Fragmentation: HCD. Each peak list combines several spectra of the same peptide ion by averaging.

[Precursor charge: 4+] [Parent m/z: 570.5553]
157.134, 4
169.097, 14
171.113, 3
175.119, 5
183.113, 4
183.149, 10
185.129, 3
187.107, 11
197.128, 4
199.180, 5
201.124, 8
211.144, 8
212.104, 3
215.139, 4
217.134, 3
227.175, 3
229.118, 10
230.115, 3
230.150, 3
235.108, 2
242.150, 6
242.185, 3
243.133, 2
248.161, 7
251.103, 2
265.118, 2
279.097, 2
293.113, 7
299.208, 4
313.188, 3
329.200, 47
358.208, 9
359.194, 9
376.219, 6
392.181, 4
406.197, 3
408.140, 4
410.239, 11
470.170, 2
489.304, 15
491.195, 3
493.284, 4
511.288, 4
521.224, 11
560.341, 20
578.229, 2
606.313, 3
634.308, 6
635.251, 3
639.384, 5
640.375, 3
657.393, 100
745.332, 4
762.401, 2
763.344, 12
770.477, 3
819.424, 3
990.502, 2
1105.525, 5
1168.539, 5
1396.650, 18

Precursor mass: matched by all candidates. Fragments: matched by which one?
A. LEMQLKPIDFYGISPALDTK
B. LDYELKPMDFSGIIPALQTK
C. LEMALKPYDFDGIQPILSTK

B
The b and y ions that match come to 3 for A, 15 for B and 2 for C.

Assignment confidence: very high, 99%
What each peak is: 657.393 (y6), 329.200 (y6^2+), 560.341 (y5), 1396.650 (b12), 489.304 (y4), 169.097 (internal PA), 410.239 (internal PALQ), 521.224 (b4), 183.149 (internal IP-CO), 229.118 (b2), 358.208 (y3-H2O), 359.194 (y3-NH3), 211.144 (internal IP), 201.124 (a2), 248.161 (y2), 293.113 (internal YE), 634.308 (b5), 376.219 (y3), 242.150 (internal LQ), 1105.525 (b9), 639.384 (y6-H2O), 199.180 (internal II-CO), 215.139 (internal EL-CO), 157.134 (internal AL-CO), 408.140 (internal DYE), 392.181 (b3), 511.288 (internal PALQT), 171.113 (internal GI), 227.175 (internal II), 770.477 (y7), 406.197 (internal YEL), 491.195 (internal PMDF), 185.129 (internal AL), 313.188 (internal ALQ), 635.251 (internal PMDFSG), 242.185 (internal LK), 230.115 (internal QT), 230.150 (y2-H2O), 212.104 (internal QT-H2O), 606.313 (a5), 251.103 (internal DY-CO), 265.118 (internal YE-CO), 235.108 (internal FS), 990.502 (b8), 762.401 (b6), 243.133 (internal EL), 279.097 (internal DY), 578.229 (internal PMDFS)